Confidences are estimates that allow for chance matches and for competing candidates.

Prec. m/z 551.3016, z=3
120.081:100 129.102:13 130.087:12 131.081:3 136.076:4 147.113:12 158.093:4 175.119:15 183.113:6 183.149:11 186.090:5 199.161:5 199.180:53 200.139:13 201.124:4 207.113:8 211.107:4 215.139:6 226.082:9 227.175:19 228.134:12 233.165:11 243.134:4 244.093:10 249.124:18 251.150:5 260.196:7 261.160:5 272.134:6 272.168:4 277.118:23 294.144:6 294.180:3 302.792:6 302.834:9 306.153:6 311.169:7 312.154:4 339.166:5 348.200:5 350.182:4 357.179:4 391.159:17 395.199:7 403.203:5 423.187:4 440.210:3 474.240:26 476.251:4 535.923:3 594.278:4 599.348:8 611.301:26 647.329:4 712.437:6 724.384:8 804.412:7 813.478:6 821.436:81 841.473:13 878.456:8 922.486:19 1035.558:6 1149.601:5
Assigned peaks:
  120.08 imm(F)
  821.44 y7
  199.18 a2
  611.30 y5
  474.24 y4
  277.12 internal FE
  922.49 y8
  227.18 b2
  249.12 internal FE-CO
  391.16 internal FEN
  175.12 y1
  200.14 internal NL-CO
  228.13 internal NL
  233.17 internal LF-CO
  244.09 internal EN
  226.08 internal EN-H2O
  724.38 y6
  804.41 y7-NH3
  215.14 internal LT
  1035.56 y9
  306.15 y5^2+
  272.13 y2-NH3
  251.15 internal LH
  348.20 internal PLH
  403.20 y3
  1149.60 y10
  261.16 internal LF
  158.09 y1-NH3
  647.33 internal PLHANN
  594.28 y5-NH3
Likeliest peptide: ILFENLTPLHANNR (confident, 99%)
Modifications: none | Molecular formula: C74H118N22O21 | Monoisotopic mass: 1650.8842 Da | Error: -0.7 ppm | Matched intensity: 71% | Protein's organism: Proteus mirabilis | Order taken from the database: F3-E4

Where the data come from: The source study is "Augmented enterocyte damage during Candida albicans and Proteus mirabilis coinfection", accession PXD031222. The study's record names Candida albicans and Proteus mirabilis HI4320. Sample details: strain: HI4320; medium: KBM cell culture medium; treatment: none (unconditioned medium); time: 5 h. The protein sample was treated with trypsin for digestion. The instrument was Q Exactive HF.